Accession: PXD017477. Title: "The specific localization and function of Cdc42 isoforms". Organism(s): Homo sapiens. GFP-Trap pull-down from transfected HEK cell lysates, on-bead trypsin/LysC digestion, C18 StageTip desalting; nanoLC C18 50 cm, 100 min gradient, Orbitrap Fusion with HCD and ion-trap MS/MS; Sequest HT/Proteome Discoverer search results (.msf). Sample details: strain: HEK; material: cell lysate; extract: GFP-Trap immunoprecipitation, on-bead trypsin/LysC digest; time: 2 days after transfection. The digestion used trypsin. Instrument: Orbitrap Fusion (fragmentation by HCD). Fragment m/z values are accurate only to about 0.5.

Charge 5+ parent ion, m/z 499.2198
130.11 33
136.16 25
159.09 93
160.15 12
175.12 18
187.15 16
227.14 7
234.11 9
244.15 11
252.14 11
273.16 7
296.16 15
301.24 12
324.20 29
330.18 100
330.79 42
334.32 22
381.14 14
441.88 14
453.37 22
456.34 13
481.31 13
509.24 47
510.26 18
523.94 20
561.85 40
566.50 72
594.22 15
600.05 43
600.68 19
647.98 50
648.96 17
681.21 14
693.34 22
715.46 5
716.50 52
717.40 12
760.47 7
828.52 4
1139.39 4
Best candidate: HWGAGWDGGHHYPEMDARQER, 99%
Modifications: none; Precursor error: +0.1 ppm; Intensity explained: 68%; Bonds covered: 10 of 20; Protein: Cdc42 effector protein 1 (CDC42EP1, Q00587); Protein's organism: Homo sapiens; Observed mass: 2491.063 Da; Order taken from the database: H1-W2, A4-G5, W6-D7, G8-H10, P13-E14, M15-D16, A17-E20
Labelled peaks: 175.12 y(1), 330.18 y(5)(2+), 453.37 y(7)(2+), 566.50 y(9)(2+), 647.98 y(10)(2+), 716.50 y(11)(2+), 561.85 y(14)(3+), 324.20 b(2), 381.14 b(3), 509.24 b(5), 296.16 a(2), 481.31 a(5) or b(13)-H2O(3+), 523.94 y(12)(3+) or b(14)-H2O(3+), 600.05 b(11)(2+) or y(15)(3+), 681.21 b(12)(2+) or y(17)(3+), 136.16 imm(Y), 159.09 imm(W), 510.26 b(5) iso1